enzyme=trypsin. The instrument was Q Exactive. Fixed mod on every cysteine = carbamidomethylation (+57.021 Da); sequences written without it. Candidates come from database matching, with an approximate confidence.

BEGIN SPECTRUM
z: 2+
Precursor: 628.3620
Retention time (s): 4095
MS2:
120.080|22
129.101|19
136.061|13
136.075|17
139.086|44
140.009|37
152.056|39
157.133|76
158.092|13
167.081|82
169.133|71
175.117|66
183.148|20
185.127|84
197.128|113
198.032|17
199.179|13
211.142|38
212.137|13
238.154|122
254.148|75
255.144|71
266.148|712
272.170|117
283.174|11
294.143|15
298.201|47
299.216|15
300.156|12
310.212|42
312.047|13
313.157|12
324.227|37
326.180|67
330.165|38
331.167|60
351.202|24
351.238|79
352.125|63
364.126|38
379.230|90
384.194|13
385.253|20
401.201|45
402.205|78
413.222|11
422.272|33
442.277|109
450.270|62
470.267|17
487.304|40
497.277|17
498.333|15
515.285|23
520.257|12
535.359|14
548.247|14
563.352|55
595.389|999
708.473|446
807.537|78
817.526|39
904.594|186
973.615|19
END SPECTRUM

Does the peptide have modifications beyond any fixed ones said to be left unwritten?
Yes, phosphorylation on S3.

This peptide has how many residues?
It has 11 residues.

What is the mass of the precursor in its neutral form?
(m/z − 1.00728) × 2 = 1254.709 Da.

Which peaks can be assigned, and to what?
157.133 [a2] | 158.092 [y1-NH3] | 169.133 [internal PV-CO] | 175.117 [y1] | 183.148 [internal IP-CO] | 185.127 [b2] | 197.128 [internal PV] | 211.142 [internal IP] | 254.148 [b3-H3PO4] | 255.144 [y2-NH3] | 272.170 [y2] | 298.201 [y5 2+] | 310.212 [internal PVI] | 324.227 [internal IPI] | 351.202 [b4-H3PO4] | 352.125 [b3] | 364.126 [internal S[Phospho]PV] | 385.253 [y3] | 450.270 [b5-H3PO4] | 487.304 [y9-H3PO4 2+] | 498.333 [y4] | 548.247 [b5] | 563.352 [b6-H3PO4] | 595.389 [y5] | 708.473 [y6] | 807.537 [y7] | 904.594 [y8] | 973.615 [y9-H3PO4]

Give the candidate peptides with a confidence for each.
ALS[Phospho]PVIPIIPR
How sure: confident, 99%

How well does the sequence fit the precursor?
Calculation gives m/z 628.3623, hence an error of -0.5 ppm.